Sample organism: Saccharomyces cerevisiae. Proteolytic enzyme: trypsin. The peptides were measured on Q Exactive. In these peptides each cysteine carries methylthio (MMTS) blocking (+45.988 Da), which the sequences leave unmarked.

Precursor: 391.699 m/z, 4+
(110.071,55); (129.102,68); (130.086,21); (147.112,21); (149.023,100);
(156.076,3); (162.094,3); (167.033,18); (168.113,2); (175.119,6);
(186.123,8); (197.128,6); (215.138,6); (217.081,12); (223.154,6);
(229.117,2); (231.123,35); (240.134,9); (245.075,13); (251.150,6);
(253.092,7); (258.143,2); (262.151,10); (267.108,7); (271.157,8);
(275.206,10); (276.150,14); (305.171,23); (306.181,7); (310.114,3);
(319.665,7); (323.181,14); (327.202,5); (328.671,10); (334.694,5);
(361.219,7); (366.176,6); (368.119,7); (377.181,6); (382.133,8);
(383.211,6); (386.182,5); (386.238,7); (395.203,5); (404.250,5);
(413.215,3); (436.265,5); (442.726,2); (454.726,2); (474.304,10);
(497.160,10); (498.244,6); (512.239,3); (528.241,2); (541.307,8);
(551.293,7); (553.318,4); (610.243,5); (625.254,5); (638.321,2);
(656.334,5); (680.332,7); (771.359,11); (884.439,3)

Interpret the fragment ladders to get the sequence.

The precursor m/z of 391.699 at charge 4+ translates to a neutral mass of 1562.767 Da.

y series, read from the C-terminus, beginning at water plus a proton (19.018):
y1 147.112: +128.094 = K
y2 275.206: +128.094 = K
y3 404.250: +129.044 = E
y4 541.307: +137.057 = H
y5 656.334: +115.027 = D
y6 771.359: +115.025 = D
y7 884.439: +113.080 = L/I
From: last y ion; to: whole peptide (MH+); difference: 679.34 = a gap of unknown composition

b series, reading in from the N-terminus, initial value a proton (1.007):
b2 186.123: +185.116 = a gap that fits G + K (order open)
b3 323.181: +137.058 = H
b4 436.265: +113.084 = L/I
b5 551.293: +115.028 = D
b6 680.332: +129.039 = E

Partial sequence: [185.116 Da]HLDELDDHEKK. L is written for L/I.

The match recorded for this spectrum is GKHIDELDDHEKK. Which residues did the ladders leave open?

185.116 = GK (calculated 185.116)
Its calculated mass is 1562.769 Da, and the precursor gives 1562.767.

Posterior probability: 0.99
Peak labels: 147.11 = y(1), 275.21 = y(2), 404.25 = y(3), 541.31 = y(4), 271.16 = y(4)++, 656.33 = y(5), 328.67 = y(5)++, 771.36 = y(6), 386.18 = y(6)++, 884.44 = y(7), 442.73 = y(7)++, 186.12 = b(2), 323.18 = b(3), 162.09 = b(3)++, 436.27 = b(4), 551.29 = b(5), 276.15 = b(5)++, 680.33 = b(6), 454.73 = b(8)++, 512.24 = b(9)++, 129.10 = y(1)-H2O, 130.09 = y(1)-NH3, 386.24 = y(3)-H2O, 262.15 = y(4)-H2O++, 638.32 = y(5)-H2O, 319.67 = y(5)-H2O++, 377.18 = y(6)-H2O++, 498.24 = y(8)-H2O++, 168.11 = b(2)-H2O, 305.17 = b(3)-H2O, 217.08 = internal DE-CO, 223.15 = internal HI-CO, 229.12 = internal ID, 240.13 = internal EK-H2O, 245.08 = internal DE, 251.15 = internal HI, 253.09 = internal DH, 258.14 = internal EK, 267.11 = internal HE, 366.18 = internal HID, 368.12 = internal DDH, 382.13 = internal DHE, 395.20 = internal HEK, 497.16 = internal DDHE, 110.07 = Imm-H